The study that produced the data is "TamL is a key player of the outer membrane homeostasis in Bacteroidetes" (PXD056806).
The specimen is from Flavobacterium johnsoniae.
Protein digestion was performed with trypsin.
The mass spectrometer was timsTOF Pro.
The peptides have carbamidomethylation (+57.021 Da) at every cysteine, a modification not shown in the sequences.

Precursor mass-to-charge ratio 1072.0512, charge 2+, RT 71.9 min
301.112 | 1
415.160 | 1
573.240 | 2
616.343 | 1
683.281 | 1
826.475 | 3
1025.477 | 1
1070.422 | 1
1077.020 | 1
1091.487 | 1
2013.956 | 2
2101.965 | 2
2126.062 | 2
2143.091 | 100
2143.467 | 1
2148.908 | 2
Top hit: NDANWVKFDINPIQNNIK
Probability correct: 0.60
Other candidates: n/a
Neutral mass: 2142.088 Da
Marked peaks: 616.343 (y5), 826.475 (y7 +PI), 301.112 (b3 +NDA), 415.160 (b4 +N), 683.281 (b6-NH3), 2143.091 (prec)